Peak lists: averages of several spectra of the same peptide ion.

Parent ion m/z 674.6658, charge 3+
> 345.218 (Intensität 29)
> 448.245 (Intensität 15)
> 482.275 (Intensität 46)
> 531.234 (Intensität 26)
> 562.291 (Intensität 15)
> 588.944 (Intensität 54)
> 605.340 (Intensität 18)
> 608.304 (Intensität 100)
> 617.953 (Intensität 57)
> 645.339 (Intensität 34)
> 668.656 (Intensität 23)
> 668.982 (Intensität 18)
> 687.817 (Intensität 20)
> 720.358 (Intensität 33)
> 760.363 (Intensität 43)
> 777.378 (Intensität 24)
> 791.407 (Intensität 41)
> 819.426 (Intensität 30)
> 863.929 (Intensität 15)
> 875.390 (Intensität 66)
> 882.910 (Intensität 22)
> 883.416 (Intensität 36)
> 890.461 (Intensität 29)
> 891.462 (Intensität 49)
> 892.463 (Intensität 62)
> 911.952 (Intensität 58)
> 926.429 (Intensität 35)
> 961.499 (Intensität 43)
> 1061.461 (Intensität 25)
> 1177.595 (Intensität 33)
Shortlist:
- GLSPDHLVAAWDDYHLGR - 0.99
Modified residues: none
Elemental formula: C91H132N26O27
Calculated mass: 2020.9755 Da
Explained intensity: 60%
Fragment assignments: 345.218 y3, 482.275 y4, 645.339 y5, 760.363 y6, 875.390 y7, 1061.461 y8, 531.234 y8^2, 882.910 y15^2, 588.944 y15^3, 926.429 y16^2, 617.953 y16^3, 720.358 b7, 819.426 b8, 890.461 b9, 961.499 b10, 668.656 prec-H2O^3, 668.982 prec-NH3^3, 562.291 int(PDHLV), 883.416 y15^2 13C

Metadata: The sample material stems from Zea mays. Fragmentation was done with CID.